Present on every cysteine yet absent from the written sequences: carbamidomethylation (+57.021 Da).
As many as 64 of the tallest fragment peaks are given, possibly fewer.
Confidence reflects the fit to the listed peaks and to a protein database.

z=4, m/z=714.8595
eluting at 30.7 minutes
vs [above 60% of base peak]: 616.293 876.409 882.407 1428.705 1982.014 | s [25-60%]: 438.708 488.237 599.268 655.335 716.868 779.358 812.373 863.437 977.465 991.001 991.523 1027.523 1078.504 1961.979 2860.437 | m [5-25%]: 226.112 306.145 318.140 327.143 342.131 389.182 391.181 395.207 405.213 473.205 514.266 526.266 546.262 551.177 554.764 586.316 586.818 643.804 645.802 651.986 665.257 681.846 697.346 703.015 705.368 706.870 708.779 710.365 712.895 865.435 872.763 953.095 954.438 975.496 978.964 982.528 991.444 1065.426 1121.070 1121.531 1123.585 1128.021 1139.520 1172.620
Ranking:
1) ELSKPGYKPATIHIGGDTDPYQPDEK (confidence 90%)
Elemental formula: C127H194N32O43
Calculated mass: 2855.3978 Da
Mass error: +3.9 ppm
Explained intensity: 38%
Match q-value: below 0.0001
Protein: Radical SAM superfamily protein (CCNA_01391, A0A0H3C991)
What each peak is:
PDE internal 342.13
PYQ internal 389.18
y3 391.18
y7(2+) 438.71
y4 488.24
b11(2+) 586.82
y5-NH3 599.27
y5 616.29
y18(3+) 651.99
precursor-H2O(4+) 710.37
y6 779.36
y7 876.41
y18(2+) 977.47
b9-H2O 982.53
b19(2+) 991.00
y8 991.44
b21(2+) 1121.07
b11 1172.62
precursor(2+) 1428.71

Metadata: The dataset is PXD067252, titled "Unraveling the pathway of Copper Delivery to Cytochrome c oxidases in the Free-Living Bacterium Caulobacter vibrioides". The analysed material came from Caulobacter vibrioides NA1000. Sample conditions: strain: NA1000; material: whole cells. Proteins were digested with trypsin. The instrument used was timsTOF Pro.